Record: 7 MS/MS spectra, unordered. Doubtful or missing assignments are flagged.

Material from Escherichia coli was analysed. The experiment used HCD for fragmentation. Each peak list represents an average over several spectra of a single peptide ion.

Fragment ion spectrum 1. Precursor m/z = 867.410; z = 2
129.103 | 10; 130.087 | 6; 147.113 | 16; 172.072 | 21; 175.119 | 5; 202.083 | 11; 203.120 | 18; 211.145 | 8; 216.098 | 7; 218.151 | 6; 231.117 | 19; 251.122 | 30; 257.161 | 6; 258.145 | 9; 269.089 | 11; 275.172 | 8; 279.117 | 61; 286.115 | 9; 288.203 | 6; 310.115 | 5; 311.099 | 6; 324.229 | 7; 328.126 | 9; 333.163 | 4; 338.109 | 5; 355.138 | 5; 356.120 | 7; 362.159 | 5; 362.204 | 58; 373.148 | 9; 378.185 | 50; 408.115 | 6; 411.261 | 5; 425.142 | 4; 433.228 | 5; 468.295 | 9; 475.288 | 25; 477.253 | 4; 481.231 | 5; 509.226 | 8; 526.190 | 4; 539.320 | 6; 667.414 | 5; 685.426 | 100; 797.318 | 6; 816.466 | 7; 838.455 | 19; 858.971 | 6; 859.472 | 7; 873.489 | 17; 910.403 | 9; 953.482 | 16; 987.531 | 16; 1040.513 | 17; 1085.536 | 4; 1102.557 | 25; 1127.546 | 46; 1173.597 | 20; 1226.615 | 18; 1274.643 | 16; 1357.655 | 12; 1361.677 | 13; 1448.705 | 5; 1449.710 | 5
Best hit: GNNSSTADNGMPLLSQK
Confidence: 99%
Also possible: none in contention
Intensity explained: 53% | Residues whose order the peaks leave open: G1-N2, P12-L13
Fragment assignments: 147.113 -> y1+, 275.172 -> y2+, 362.204 -> y3+, 475.288 -> y4+, 685.426 -> y6+, 816.466 -> y7+, 873.489 -> y8+, 987.531 -> y9+, 1102.557 -> y10+, 1173.597 -> y11+, 1274.643 -> y12+, 1361.677 -> y13+, 1448.705 -> y14+, 172.072 -> b2+, 286.115 -> b3+, 373.148 -> b4+, 129.103 -> y1-H2O+, 130.087 -> y1-NH3+, 257.161 -> y2-H2O+, 258.145 -> y2-NH3+, 667.414 -> y6-H2O+, 1085.536 -> y10-NH3+, 269.089 -> b3-NH3+, 355.138 -> b4-H2O+, 356.120 -> b4-NH3+, 202.083 -> internal NS, 211.145 -> internal PL, 216.098 -> internal SQ, 324.229 -> internal PLL, 411.261 -> internal PLLS, 539.320 -> internal PLLSQ, 1449.710 -> y14+ M+1

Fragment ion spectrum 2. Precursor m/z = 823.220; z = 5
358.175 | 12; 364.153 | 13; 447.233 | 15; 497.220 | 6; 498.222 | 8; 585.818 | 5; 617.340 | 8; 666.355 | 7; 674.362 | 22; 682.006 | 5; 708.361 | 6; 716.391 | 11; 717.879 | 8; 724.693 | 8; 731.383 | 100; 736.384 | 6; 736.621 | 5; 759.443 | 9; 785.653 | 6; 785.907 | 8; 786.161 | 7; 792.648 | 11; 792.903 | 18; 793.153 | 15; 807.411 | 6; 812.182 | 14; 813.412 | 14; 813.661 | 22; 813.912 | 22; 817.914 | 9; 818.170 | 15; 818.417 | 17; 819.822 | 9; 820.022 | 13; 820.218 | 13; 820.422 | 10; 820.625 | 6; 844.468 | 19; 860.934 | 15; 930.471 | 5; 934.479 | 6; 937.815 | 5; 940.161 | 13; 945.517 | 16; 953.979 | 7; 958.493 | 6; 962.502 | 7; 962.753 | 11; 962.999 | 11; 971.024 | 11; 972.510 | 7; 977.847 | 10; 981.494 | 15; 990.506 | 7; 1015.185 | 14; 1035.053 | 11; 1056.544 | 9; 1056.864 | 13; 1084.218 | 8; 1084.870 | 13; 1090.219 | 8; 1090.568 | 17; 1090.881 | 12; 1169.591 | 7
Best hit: HQLALTGDEDRLELEWHQALLRGEMPQTIGGGIGQSR
Confidence: 90%
Also possible: none in contention
Intensity explained: 51% | From protein: Aspartate--ammonia ligase (asnA, P00963) | Residues whose order the peaks leave open: H1-E15, A19-E24, P26-Q27, G32-I33, G34-R37
Fragment assignments: 447.233 -> y4+, 617.340 -> y6+, 674.362 -> y7+, 731.383 -> y8+, 844.468 -> y9+, 945.517 -> y10+, 585.818 -> y12++, 971.024 -> y19++, 1035.053 -> y20++, 860.934 -> b15++, 953.979 -> b16++, 682.006 -> b17+++, 724.693 -> b18+++, 937.815 -> b24+++, 981.494 -> b25+++, 1090.219 -> b28+++, 813.412 -> y16-H2O++, 813.912 -> y16-NH3++, 818.417 -> b8-H2O+, 1169.591 -> b20-H2O++, 819.822 -> precursor-NH3^5, 820.022 -> precursor-NH3^5 M+1, 820.218 -> precursor-NH3^5 M+2, 820.422 -> precursor-NH3^5 M+3, 1090.568 -> b28+++ M+1

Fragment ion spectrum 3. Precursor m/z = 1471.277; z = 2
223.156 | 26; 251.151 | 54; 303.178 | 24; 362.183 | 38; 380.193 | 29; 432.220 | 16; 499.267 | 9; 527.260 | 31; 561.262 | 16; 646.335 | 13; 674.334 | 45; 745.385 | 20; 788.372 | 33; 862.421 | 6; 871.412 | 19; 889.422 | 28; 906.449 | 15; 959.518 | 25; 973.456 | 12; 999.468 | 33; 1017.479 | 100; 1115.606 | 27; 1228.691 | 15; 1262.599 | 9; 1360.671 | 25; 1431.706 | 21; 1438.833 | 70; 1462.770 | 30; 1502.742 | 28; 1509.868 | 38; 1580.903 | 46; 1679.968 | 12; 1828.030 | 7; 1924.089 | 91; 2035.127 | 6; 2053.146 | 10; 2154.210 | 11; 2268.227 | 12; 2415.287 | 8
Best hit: HLEFFN[+0.9840]TQPFVAAPILGVTLALEEQR
Confidence: 65%
Also possible: HLEFFNTQ[+0.9840]PFVAAPILGVTLALEEQR, probability 30%
From protein: PTS system mannose-specific EIID component (manZ, P69805)
Fragment assignments, taking the likeliest candidate: 303.178 -> y2+, 432.220 -> y3+, 561.262 -> y4+, 745.385 -> y6+, 959.518 -> y8+, 1115.606 -> y10+, 1228.691 -> y11+, 1438.833 -> y13+, 1509.868 -> y14+, 1580.903 -> y15+, 1679.968 -> y16+, 1924.089 -> y18+, 2415.287 -> y22+, 251.151 -> b2+, 380.193 -> b3+, 527.260 -> b4+, 674.334 -> b5+, 1262.599 -> b10+, 2268.227 -> b21+, 2035.127 -> y19-NH3+, 362.183 -> b3-H2O+, 223.156 -> a2+, 499.267 -> a4+, 646.335 -> a5+, 1462.770 -> precursor-NH3++

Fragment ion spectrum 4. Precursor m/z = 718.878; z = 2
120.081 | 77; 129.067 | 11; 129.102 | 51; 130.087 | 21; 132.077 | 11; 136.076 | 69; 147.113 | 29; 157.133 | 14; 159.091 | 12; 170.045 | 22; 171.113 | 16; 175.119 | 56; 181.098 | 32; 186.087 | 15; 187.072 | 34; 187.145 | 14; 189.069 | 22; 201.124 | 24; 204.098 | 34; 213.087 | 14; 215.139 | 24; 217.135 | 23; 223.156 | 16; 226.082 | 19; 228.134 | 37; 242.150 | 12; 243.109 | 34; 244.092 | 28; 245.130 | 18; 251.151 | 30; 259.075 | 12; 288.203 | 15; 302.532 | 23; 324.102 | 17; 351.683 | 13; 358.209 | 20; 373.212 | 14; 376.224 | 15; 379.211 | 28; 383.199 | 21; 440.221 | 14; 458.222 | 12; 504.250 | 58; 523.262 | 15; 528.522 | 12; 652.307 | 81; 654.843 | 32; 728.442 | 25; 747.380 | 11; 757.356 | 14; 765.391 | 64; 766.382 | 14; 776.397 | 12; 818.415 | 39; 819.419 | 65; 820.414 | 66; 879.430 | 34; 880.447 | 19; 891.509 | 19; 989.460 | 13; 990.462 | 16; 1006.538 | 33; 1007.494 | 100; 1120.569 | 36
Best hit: HLSANEINQIINA
Confidence: 99%
Also possible: none in contention
Intensity explained: 34% | From protein: UPF0304 protein YfbU (yfbU, P0A8W8) | Residues whose order the peaks leave open: H1-L2, S3-N5, N12-A13
Fragment assignments: 204.098 -> y2+, 251.151 -> b2+, 523.262 -> b5+, 652.307 -> b6+, 765.391 -> b7+, 383.199 -> b7++, 879.430 -> b8+, 440.221 -> b8++, 1007.494 -> b9+, 504.250 -> b9++, 1120.569 -> b10+, 186.087 -> y2-H2O+, 187.072 -> y2-NH3+, 747.380 -> b7-H2O+, 990.462 -> b9-NH3+, 223.156 -> a2+, 766.382 -> b7+ M+1, 880.447 -> b8+ M+1

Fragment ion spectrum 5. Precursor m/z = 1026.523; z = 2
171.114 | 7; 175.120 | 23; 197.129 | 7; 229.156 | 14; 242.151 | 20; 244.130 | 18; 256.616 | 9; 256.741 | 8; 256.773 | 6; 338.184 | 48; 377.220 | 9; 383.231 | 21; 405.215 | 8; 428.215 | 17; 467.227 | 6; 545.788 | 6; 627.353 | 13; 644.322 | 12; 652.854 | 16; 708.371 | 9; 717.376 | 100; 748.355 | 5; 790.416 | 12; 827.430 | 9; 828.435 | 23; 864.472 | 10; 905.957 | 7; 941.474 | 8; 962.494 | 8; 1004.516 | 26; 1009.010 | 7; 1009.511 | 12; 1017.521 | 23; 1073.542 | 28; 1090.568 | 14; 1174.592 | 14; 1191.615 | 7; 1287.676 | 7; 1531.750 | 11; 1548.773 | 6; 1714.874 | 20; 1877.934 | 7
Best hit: GLAYVDELTPEQIREYR
Confidence: 99%
Also possible: none in contention
Intensity explained: 67% | From protein: Glutamine--tRNA ligase (glnS, P00962) | Residues whose order the peaks leave open: G1-L2, P10-E11, Q12-R14
Fragment assignments: 175.120 -> y1+, 338.184 -> y2+, 467.227 -> y3+, 864.472 -> y6+, 1090.568 -> y8+, 545.788 -> y8++, 1191.615 -> y9+, 652.854 -> y10++, 717.376 -> y11++, 1548.773 -> y12+, 905.957 -> y14++, 941.474 -> y15++, 171.114 -> b2+, 242.151 -> b3+, 405.215 -> b4+, 748.355 -> b7+, 962.494 -> b9+, 1714.874 -> b15+, 1877.934 -> b16+, 1073.542 -> y8-NH3+, 1174.592 -> y9-NH3+, 1287.676 -> y10-NH3+, 708.371 -> y11-H2O++, 1531.750 -> y12-NH3+, 377.220 -> a4+, 1017.521 -> precursor-H2O++

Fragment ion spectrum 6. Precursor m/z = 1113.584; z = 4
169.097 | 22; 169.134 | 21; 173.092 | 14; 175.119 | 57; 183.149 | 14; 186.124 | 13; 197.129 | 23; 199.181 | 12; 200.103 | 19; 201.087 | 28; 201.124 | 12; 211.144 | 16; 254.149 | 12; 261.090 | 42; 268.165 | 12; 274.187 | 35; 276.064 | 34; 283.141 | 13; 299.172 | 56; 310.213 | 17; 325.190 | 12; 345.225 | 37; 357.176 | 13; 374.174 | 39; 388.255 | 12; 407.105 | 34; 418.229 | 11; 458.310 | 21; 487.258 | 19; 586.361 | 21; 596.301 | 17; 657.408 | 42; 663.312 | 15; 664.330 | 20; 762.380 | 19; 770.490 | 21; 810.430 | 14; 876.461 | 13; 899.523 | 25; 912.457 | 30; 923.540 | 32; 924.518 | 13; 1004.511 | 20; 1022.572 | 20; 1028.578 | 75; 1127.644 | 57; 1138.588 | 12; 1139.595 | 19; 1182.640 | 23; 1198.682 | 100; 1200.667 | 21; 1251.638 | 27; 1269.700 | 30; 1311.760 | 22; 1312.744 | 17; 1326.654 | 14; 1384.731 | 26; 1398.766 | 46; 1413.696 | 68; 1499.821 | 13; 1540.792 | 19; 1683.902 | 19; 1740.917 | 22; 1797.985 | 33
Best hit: HREFTTWRAELDGKPVIVC[+57.0215]STGIGGPSTSIAVEELAQLGIR
Confidence: 90%
Also possible: none in contention
Intensity explained: 46% | From protein: Uridine phosphorylase (udp, P12758) | Residues whose order the peaks leave open: H1-I23, P26-S27, G39-I40
Fragment assignments: 175.119 -> y1+, 345.225 -> y3+, 458.310 -> y4+, 586.361 -> y5+, 657.408 -> y6+, 770.490 -> y7+, 899.523 -> y8+, 1028.578 -> y9+, 1127.644 -> y10+, 1198.682 -> y11+, 1311.760 -> y12+, 1398.766 -> y13+, 1499.821 -> y14+, 1683.902 -> y16+, 1740.917 -> y17+, 1797.985 -> y18+, 1384.731 -> b25++, 1139.595 -> b19-H2O++, 299.172 -> internal QLG, 310.213 -> internal PVI, 325.190 -> internal IGGP, 1312.744 -> y12+ M+1

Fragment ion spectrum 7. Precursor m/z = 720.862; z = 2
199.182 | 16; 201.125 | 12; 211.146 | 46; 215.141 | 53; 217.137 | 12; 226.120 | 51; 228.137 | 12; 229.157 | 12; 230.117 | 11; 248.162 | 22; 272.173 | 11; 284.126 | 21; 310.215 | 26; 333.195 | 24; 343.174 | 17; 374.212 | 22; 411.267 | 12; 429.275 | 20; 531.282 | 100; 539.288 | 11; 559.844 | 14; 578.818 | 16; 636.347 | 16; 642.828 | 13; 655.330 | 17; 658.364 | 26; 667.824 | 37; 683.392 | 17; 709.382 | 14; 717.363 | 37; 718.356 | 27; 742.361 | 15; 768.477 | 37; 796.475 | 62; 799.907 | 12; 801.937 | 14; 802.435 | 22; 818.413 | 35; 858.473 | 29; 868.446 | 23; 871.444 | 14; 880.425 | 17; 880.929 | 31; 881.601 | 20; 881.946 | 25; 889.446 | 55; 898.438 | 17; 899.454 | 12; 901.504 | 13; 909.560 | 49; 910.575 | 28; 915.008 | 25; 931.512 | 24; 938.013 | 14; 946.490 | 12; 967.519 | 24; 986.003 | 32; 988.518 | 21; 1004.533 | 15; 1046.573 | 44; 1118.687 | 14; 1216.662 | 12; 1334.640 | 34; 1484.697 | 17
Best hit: GVWMVNVHASGGAR
Confidence: 90%
Also possible: none in contention
Intensity explained: 6% | From protein: Orotidine 5'-phosphate decarboxylase (pyrF, P08244) | Residues whose order the peaks leave open: G1-V2, N6-V7, H8-R14
Fragment assignments: 655.330 -> y7+, 868.446 -> y9+, 967.519 -> y10+, 642.828 -> y12++, 343.174 -> b3+